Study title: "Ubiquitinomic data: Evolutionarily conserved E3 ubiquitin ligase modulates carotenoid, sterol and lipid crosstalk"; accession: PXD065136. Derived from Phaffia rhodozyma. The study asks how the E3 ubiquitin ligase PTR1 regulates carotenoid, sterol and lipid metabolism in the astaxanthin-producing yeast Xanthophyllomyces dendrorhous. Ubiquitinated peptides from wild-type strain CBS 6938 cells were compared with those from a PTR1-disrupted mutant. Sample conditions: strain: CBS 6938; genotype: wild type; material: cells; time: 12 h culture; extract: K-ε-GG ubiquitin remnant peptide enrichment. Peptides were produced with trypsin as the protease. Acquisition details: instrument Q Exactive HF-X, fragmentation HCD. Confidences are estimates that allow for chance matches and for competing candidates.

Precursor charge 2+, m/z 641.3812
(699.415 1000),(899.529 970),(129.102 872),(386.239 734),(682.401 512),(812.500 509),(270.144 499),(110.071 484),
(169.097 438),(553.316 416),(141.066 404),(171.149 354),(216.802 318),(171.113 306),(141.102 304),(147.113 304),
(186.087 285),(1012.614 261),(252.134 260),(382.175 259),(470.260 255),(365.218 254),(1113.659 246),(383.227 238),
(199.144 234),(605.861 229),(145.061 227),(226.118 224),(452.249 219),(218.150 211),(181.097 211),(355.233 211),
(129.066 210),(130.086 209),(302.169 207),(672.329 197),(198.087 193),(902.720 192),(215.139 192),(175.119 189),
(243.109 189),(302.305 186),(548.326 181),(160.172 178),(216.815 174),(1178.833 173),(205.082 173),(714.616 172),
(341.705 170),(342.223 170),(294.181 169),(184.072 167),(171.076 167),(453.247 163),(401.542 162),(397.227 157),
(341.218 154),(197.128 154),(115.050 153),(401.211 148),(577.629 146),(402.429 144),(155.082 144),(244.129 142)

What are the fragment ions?
147.113  y1 +K
218.150  y2 +A
386.239  y4 +PA
699.415  y8
812.500  y9 +L
899.529  y10 +S
1012.614  y11 +L
1113.659  y12 +T
605.861  y13++ +P
169.097  b2 +AP
270.144  b3 +T
383.227  b4 +L
470.260  b5 +S
129.102  y1-H2O
130.086  y1-NH3
548.326  y12-H2O++
252.134  b3-H2O
365.218  b4-H2O
452.249  b5-H2O
141.102  a2
355.233  a4
115.050  GG internal
129.066  GA internal
171.113  LG internal
186.087  GGA internal
197.128  TL-H2O internal
215.139  TL internal
302.169  TLS internal

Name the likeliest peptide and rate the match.
APTLSLGGAKPAAK
Assignment confidence: almost certain

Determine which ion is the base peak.
The identity of the m/z 699.415 peak is y8: the last 8 residues (GGAKPAAK), charge 1+.

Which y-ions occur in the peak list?
y1, y2, y4, y8, y9, y10, y11, y12 and y13.

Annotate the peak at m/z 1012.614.
That peak, m/z 1012.614, is y11: the last 11 residues (LSLGGAKPAAK), charge 1+.

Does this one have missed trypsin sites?
No missed cleavages.